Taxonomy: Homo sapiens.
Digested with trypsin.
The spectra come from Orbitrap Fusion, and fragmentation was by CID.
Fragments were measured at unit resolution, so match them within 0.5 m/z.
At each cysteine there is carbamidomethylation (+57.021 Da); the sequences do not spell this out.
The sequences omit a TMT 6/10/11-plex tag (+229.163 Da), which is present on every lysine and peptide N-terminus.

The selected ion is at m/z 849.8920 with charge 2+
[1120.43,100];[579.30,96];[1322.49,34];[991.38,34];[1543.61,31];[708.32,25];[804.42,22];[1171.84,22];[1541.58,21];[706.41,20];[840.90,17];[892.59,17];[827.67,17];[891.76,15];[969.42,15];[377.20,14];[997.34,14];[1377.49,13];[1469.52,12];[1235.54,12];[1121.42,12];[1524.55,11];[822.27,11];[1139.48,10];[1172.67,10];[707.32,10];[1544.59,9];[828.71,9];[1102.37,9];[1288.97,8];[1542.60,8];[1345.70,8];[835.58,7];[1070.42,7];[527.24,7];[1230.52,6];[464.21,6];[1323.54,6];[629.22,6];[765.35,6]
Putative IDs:
- FSDEGGFTCFFR [99%]
Molecular formula: C75[13C]4H108N17[15N]O22S | Monoisotopic mass: 1697.7711 Da | Precursor error: -1.0 ppm | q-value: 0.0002 | From protein: Myelin-oligodendrocyte glycoprotein (MOG, Q16653) | Organism: Homo sapiens | Observed mass: 1697.769 Da | Order taken from the database: none
Annotation: 629.22 -> y4, 991.38 -> y8, 1120.43 -> y9, 1235.54 -> y10, 1322.49 -> y11, 377.20 -> b1, 464.21 -> b2, 579.30 -> b3, 708.32 -> b4, 765.35 -> b5, 822.27 -> b6, 969.42 -> b7, 1070.42 -> b8, 1230.52 -> b9, 1377.49 -> b10, 1524.55 -> b11, 1102.37 -> y9-H2O, 804.42 -> b6-H2O, 840.90 -> prec-H2O^2, 1121.42 -> y9+i, 1323.54 -> y11+i